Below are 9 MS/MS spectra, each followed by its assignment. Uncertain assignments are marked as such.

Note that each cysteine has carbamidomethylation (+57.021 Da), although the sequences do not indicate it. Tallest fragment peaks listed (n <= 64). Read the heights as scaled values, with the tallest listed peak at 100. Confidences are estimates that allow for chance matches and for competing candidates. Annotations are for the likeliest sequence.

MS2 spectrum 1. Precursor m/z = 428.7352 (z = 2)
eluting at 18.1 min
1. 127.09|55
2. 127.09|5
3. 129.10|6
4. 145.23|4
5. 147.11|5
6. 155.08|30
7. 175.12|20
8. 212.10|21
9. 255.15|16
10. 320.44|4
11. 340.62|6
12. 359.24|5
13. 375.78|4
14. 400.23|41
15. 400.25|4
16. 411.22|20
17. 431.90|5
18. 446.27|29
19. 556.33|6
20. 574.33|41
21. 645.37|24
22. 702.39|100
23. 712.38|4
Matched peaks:
127.09  a2
129.10  y1-H2O
147.11  y1
155.08  b2
212.10  b3
400.23  y8++
645.37  y6
702.39  y7
Best hit: GPGRPTGSK [60%]
Neutral mass: 855.456 Da

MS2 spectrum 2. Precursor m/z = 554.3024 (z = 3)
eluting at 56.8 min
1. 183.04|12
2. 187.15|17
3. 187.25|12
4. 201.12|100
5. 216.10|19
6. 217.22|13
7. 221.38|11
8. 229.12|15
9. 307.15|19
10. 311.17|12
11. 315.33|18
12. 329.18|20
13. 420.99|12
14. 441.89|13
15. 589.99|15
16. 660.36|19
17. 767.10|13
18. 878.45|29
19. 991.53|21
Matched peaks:
201.12  a2
216.10  int(TN)
229.12  b2
307.15  y2
311.17  int(ITN-H2O)
329.18  int(ITN)
660.36  y11++
878.45  y7
991.53  y8
Best hit: DIITNLLNTKLDCK [90%]
Monoisotopic mass: 1659.8866 Da
Neutral mass: 1659.885 Da

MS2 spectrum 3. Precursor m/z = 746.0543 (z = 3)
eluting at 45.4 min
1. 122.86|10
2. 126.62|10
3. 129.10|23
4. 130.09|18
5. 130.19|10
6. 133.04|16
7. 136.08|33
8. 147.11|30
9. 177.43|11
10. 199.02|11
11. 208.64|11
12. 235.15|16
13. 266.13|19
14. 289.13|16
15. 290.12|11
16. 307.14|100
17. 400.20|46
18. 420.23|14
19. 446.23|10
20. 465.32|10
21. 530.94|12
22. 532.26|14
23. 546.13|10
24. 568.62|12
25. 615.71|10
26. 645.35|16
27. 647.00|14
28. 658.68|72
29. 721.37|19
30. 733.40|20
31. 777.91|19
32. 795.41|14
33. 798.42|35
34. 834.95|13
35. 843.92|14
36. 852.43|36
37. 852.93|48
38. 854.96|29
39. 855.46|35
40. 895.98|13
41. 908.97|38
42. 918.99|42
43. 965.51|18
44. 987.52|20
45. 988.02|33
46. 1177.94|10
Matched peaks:
129.10  y1-H2O
130.09  y1-NH3
133.04  imm(C(cam))
136.08  imm(Y)
147.11  y1
235.15  a2
266.13  int(HQ)
289.13  y2-H2O
290.12  y2-NH3
307.14  y2
400.20  b3
420.23  y3
658.68  y16+++
795.41  b13++
798.42  y13++
843.92  b14-NH3++
852.43  b14++
852.93  b14++ 13C
854.96  y14++
855.46  y14++ 13C
908.97  b15++
918.99  y15++
965.51  b16++
987.52  y16++
988.02  y16++ 13C
Best hit: VYHQLMGHRPQLENLLCK [99%]
Monoisotopic mass: 2235.1405 Da
Neutral mass: 2235.141 Da

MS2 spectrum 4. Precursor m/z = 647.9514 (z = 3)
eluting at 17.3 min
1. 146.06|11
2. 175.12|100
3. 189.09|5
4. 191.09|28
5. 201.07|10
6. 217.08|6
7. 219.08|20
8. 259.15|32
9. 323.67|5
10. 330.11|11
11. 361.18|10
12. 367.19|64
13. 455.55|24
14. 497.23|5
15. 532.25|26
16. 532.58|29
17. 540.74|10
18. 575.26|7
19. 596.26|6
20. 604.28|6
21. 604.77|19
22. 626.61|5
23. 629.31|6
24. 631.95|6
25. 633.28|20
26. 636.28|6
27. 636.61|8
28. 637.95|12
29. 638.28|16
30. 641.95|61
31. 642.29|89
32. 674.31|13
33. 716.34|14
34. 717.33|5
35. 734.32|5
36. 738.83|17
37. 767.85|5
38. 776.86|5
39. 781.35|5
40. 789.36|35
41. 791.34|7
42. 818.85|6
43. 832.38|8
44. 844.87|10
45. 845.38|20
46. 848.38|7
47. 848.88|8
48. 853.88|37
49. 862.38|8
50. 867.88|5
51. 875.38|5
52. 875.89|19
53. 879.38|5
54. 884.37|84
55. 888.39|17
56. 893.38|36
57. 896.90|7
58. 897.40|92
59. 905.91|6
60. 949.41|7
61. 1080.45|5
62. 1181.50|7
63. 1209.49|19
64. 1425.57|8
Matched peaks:
175.12  y1
189.09  int(SE-CO)
191.09  a2
201.07  b2-H2O
217.08  int(SE)
219.08  b2
259.15  y4++
323.67  y5++
330.11  b3-H2O
361.18  y3
367.19  y6++
497.23  y8++
532.25  y13+++
532.58  y13+++ 13C
540.74  y9++
575.26  y14+++
596.26  y10-NH3++
604.28  y15+++
604.77  y10++
629.31  y5-NH3
641.95  p-H2O+++
642.29  p-NH3+++
674.31  y11-NH3++
716.34  y6-NH3
734.32  b6
738.83  y12-NH3++
789.36  y13-NH3++
791.34  b13++
845.38  y7-NH3
853.88  y14-NH3++
862.38  b7
875.38  b15-H2O++
884.37  b15++
896.90  y15-H2O++
897.40  y15-NH3++
905.91  y15++
949.41  b8
1080.45  b9
1181.50  a10
1209.49  b10
1425.57  b12
Best hit: MSETERQSMESERADR [99%]
Monoisotopic mass: 1940.8316 Da
Neutral mass: 1940.832 Da

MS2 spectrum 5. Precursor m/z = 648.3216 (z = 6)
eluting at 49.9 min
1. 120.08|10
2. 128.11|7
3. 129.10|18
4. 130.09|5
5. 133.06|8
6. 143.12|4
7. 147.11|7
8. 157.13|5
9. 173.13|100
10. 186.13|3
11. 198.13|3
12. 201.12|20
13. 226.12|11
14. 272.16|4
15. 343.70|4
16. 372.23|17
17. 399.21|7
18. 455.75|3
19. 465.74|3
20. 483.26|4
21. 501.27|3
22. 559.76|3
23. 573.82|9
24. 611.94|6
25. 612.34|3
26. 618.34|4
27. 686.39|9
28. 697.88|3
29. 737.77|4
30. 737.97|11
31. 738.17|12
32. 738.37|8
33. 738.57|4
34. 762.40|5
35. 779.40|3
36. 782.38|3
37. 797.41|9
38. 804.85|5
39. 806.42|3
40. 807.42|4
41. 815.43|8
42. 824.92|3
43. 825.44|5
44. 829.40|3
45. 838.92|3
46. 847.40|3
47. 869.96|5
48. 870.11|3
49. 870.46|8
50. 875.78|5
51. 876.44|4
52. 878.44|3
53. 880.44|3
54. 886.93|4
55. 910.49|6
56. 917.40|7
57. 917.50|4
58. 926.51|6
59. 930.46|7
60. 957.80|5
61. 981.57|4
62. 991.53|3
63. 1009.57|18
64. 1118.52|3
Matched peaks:
120.08  imm(F)
129.10  y1-H2O
130.09  y1-NH3
147.11  y1
173.13  a2
186.13  int(GK)
198.13  int(PQ-CO)
201.12  b2
226.12  int(PQ)
272.16  b3
343.70  y6++
372.23  y3
399.21  y7-H2O++
465.74  y8++
483.26  y4-H2O
501.27  y4
559.76  y10++
611.94  y16+++
612.34  y5-NH3
686.39  y6
797.41  y7-H2O
804.85  y14++
815.43  y7
917.40  y16++
930.46  y8
1118.52  y10
Best hit: SIAIMRPNNLVHFTESKLPQMETEGMDEGKEPQK [90%]
Monoisotopic mass: 3883.8907 Da
Neutral mass: 3883.886 Da

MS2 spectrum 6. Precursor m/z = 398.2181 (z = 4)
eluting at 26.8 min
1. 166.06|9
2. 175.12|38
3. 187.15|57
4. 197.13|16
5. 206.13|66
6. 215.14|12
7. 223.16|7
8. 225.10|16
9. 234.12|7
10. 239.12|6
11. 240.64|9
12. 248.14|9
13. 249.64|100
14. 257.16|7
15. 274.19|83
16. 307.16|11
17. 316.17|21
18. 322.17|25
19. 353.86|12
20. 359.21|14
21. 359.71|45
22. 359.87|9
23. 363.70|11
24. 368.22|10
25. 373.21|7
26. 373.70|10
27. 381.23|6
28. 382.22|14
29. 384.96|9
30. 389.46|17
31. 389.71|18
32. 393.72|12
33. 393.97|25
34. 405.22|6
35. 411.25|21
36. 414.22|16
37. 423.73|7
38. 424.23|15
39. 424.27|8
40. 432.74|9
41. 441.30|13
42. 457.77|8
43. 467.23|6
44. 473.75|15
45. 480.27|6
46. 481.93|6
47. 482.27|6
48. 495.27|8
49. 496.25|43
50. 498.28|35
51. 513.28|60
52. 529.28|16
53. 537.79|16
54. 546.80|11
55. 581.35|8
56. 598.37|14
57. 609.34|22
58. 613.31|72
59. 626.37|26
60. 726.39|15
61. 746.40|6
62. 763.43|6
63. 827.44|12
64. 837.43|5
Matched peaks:
175.12  y1
187.15  int(TL-CO)
197.13  int(TL-H2O)
206.13  y3++
215.14  int(TL)
225.10  int(SH)
239.12  int(HT)
240.64  y4-H2O++
248.14  b4-H2O++
249.64  y4++
257.16  y2-NH3
274.19  y2
307.16  y5++
322.17  y8+++
359.87  y9+++
363.70  y6++
373.21  b6-H2O++
373.70  b6-NH3++
381.23  b3-NH3
382.22  b6++
393.72  p-H2O++++
393.97  p-NH3++++
405.22  y7-H2O++
411.25  y3
414.22  y7++
423.73  b7-H2O++
424.23  b7-NH3++
432.74  b7++
467.23  int(DLHT)
473.75  y8-H2O++
480.27  y4-H2O
495.27  b4-H2O
496.25  b4-NH3
498.28  y4
513.28  b4
537.79  b9-H2O++
546.80  b9++
598.37  a5
609.34  b5-NH3
613.31  y5
626.37  b5
726.39  y6
746.40  b6-NH3
763.43  b6
827.44  y7
Best hit: QLRDLHTLDSHVR [99%]
Monoisotopic mass: 1588.8434 Da
Neutral mass: 1588.843 Da

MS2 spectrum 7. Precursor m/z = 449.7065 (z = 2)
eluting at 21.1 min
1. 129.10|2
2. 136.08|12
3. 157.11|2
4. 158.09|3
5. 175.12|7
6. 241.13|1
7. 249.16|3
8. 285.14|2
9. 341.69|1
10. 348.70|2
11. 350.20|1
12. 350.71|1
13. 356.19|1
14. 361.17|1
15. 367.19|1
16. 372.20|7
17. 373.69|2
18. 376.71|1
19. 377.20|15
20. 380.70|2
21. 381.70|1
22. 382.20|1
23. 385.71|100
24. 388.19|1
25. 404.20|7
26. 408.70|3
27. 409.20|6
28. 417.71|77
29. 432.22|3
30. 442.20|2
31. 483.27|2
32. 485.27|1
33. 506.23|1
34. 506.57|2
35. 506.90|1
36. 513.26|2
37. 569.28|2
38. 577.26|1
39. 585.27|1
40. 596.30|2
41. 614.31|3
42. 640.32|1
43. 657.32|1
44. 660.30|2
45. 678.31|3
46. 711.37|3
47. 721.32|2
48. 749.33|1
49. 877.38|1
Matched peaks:
157.11  y1-H2O
158.09  y1-NH3
175.12  y1
417.71  p-CH4SO++
506.23  b4
513.26  b5-CH4SO
577.26  b5
660.30  b6-CH4SO
Best hit: RMAM(+15.99)AM(+15.99)R [35%]; else RM(+15.99)AM(+15.99)AMR [30%]; else RM(+15.99)AMAM(+15.99)R [25%]
The doubt is over which residue is modified.
Neutral mass: 897.398 Da

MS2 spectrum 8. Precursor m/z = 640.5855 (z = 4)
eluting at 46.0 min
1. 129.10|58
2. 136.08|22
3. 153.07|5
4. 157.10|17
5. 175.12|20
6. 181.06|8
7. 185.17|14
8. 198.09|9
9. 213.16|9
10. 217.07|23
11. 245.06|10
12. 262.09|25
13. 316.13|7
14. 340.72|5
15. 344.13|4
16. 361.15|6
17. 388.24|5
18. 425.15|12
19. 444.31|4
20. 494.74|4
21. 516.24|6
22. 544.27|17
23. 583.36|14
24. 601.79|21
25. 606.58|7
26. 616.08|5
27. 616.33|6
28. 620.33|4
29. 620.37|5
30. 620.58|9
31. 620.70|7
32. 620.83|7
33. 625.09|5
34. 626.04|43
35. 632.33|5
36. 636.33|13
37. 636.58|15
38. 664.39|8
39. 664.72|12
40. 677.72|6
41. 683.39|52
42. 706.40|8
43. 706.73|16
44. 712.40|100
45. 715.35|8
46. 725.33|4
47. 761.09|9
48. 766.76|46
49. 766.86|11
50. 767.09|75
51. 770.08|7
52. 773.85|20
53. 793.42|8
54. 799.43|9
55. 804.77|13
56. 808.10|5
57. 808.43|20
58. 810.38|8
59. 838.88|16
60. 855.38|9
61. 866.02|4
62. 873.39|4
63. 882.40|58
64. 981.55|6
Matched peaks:
136.08  imm(Y)
175.12  y1
198.09  b2-CH4SO
245.06  b2-NH3
262.09  b2
340.72  y5++
361.15  b3-CH4SO
425.15  b3
444.31  y3
583.36  y15+++
626.04  y16+++
636.33  p-NH3++++
636.58  p-NH3++++ 13C
664.39  y17+++
664.72  y17+++ 13C
683.39  y18+++
712.40  y19+++
766.76  y20+++
767.09  y20+++ 13C
804.77  y21+++
866.02  y15-NH3++
Best hit: M(+15.99)NYSGDQGQTIRQLISAHVLRR [90%]
Monoisotopic mass: 2558.3136 Da
Neutral mass: 2558.313 Da

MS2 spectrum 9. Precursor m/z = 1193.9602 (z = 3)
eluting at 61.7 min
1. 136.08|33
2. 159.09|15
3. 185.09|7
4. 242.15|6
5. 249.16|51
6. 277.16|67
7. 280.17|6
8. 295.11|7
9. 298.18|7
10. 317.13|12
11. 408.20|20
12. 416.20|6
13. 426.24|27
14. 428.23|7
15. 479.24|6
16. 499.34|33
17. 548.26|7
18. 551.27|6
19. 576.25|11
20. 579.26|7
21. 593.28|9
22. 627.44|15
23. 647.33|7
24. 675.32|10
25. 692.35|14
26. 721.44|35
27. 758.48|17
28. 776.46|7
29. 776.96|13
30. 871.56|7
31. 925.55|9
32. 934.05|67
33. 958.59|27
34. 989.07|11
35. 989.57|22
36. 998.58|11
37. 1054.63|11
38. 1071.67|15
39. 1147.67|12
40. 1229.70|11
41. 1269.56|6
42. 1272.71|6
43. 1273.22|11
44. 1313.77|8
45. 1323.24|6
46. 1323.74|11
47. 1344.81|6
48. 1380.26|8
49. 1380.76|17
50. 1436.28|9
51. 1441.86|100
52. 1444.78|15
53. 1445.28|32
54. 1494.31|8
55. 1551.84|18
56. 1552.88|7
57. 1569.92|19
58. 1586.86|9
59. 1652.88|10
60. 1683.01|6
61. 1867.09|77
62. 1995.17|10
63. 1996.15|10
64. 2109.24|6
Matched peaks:
136.08  imm(Y)
159.09  imm(W)
185.09  int(PS)
242.15  int(LQ)
249.16  a2
277.16  b2
280.17  int(PSL-H2O)
295.11  int(YM)
298.18  int(PSL)
317.13  int(MAN)
408.20  b3
416.20  int(MANV)
426.24  int(LQPS)
428.23  int(WLQ)
479.24  b4
499.34  y4
576.25  b5-NH3
593.28  b5
627.44  y5
675.32  b6-NH3
692.35  b6
721.44  y13++
758.48  y6
776.46  y14-H2O++
776.96  y14-NH3++
871.56  y7
925.55  y17-NH3++
934.05  y17++
958.59  y8
989.07  y18-H2O++
989.57  y18-NH3++
1054.63  y19++
1071.67  y9
1147.67  y20++
1269.56  b11-NH3
1272.71  y22++
1273.22  y22++ 13C
1323.24  y23++
1323.74  y23++ 13C
1344.81  y12
1380.26  y24++
1380.76  y24++ 13C
1441.86  y13
1444.78  y25++
1445.28  y25++ 13C
1494.31  y26++
1569.92  y14
1586.86  y28++
1683.01  y15
1867.09  y17
Best hit: IYMANVENTSYWLQPSLQPSSVISIMKPVRK [99%]
Monoisotopic mass: 3578.8629 Da
Neutral mass: 3578.859 Da

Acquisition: Proteins were cut into peptides with trypsin. Which instrument and fragmentation? Orbitrap Exploris 480 and HCD.